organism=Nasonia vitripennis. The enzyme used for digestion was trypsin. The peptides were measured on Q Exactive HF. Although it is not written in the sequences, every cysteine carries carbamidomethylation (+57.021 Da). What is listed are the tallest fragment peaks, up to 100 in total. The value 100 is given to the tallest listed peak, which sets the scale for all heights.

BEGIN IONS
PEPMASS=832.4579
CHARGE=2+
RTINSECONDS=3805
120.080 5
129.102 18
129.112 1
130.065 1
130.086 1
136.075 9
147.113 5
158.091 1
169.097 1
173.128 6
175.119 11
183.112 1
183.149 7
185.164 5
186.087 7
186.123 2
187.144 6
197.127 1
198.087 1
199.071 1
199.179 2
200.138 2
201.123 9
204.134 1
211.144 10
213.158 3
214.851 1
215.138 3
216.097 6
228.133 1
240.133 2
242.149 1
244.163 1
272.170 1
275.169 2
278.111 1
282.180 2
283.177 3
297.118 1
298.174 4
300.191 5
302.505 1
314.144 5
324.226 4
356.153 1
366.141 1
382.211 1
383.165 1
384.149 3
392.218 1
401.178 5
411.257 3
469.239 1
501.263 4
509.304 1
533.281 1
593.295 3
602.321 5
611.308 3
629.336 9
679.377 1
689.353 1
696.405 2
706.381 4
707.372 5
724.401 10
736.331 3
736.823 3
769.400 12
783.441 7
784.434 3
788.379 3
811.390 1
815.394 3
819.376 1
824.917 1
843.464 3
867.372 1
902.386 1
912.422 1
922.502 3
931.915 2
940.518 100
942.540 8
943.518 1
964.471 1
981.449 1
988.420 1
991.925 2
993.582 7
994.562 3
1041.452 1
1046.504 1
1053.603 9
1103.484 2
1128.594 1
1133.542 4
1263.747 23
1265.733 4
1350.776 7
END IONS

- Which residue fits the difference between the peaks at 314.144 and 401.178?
  Taking the difference yields 87.034, in agreement with serine (S), residue mass 87.032.

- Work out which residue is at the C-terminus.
  Residue: arginine (R).

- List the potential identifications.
  GQQSPLIPTLPSQAAR (confidence 0.99)

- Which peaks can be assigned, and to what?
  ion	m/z
imm. R	129.112
a2	158.091
y1	175.119
internal PL-28	183.149
b2	186.087
internal TL-28	187.144
internal TL-18	197.127
internal QS-18	198.087
internal PL	211.144
internal TL	215.138
internal QS	216.097
b3-17	297.118
internal SPL	298.174
b3	314.144
internal PLI	324.226
b4-18	383.165
b4-17	384.149
b4	401.178
internal SPLI	411.257
b6-18	593.295
b6	611.308
y6	629.336
a7	696.405
b7-18	706.381
b7-17	707.372
b7	724.401
y8	843.464
b9	922.502
y9	940.518
y10	1053.603
y12	1263.747
y13	1350.776

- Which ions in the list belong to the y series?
  y1, y6, y8, y9, y10, y12 and y13.